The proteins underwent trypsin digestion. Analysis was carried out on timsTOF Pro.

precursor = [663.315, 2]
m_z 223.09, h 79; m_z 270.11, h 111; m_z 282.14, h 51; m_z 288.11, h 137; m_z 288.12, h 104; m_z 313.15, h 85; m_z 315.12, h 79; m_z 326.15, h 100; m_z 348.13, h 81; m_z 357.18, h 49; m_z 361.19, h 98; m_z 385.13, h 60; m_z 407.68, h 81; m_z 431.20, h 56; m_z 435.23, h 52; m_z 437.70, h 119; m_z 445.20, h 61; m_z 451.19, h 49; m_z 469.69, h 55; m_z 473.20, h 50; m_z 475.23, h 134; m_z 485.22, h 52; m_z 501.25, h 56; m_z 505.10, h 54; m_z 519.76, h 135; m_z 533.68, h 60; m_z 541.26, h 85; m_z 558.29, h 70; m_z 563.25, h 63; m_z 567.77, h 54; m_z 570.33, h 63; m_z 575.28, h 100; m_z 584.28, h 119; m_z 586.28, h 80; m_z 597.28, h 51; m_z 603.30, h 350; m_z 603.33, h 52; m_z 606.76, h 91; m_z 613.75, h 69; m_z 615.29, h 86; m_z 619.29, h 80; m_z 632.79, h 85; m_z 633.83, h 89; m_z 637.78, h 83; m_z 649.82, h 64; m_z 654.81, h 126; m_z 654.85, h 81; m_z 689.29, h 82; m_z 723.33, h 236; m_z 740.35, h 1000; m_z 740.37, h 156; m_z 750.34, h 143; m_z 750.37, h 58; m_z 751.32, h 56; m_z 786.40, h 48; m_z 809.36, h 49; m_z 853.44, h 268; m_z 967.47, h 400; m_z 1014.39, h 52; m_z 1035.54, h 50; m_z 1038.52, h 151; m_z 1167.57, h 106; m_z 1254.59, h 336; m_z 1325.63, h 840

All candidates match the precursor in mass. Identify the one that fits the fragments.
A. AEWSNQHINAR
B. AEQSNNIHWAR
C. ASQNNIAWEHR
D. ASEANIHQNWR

D, namely ASEANIHQNWR.

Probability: 99%
Matched peaks: 361.19 -> y2 | 475.23 -> y3 | 603.30 -> y4 | 740.35 -> y5 | 853.44 -> y6 | 967.47 -> y7 | 1038.52 -> y8 | 519.76 -> y8++ | 1167.57 -> y9 | 584.28 -> y9++ | 1254.59 -> y10 | 288.12 -> b3 | 473.20 -> b5 | 586.28 -> b6 | 723.33 -> b7 | 575.28 -> y9-H2O++ | 619.29 -> y10-NH3++ | 270.11 -> b3-H2O | 445.20 -> a5 | 654.81 -> precursor-NH3++ | 1325.63 -> precursor